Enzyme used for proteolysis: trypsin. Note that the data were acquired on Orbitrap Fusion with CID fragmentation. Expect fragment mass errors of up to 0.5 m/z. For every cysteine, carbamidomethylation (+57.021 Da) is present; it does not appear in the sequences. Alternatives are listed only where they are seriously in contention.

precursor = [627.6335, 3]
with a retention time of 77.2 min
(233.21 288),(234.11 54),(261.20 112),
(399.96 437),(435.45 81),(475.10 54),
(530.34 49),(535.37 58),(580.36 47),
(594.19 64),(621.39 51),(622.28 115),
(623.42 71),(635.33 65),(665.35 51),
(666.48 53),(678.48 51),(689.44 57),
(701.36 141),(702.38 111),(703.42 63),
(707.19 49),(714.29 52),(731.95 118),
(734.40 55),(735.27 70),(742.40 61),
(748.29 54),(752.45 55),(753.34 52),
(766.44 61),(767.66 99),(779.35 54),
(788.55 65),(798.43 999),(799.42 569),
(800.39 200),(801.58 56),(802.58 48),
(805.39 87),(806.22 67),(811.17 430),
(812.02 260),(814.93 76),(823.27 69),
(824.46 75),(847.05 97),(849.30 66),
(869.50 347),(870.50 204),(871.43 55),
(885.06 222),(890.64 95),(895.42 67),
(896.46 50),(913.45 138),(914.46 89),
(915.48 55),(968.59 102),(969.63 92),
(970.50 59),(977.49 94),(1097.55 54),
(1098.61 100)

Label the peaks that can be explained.
a2+ 233.21; b2+ 261.20; y6++ 399.96; y7++ 435.45; b6+ 621.39; y5+ 701.36; y12++ 731.95; b7-H2O+ 766.44; y13++ 767.66; y6+ 798.43; y6+ isotope 799.42; y14++ 811.17; y7+ 869.50; y7+ isotope 870.50; b8-H2O+ 895.42; b8+ 913.45; b8+ isotope 914.46; y8+ 968.59; y9+ 1097.55

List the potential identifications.
LFSASDYEVAPPEYHR - 0.99

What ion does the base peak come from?
The ion y6+ accounts for m/z 798.43: the last 6 residues (PPEYHR), charge 1+.

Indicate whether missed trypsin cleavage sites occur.
There are none.

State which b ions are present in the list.
b2, b6 and b8.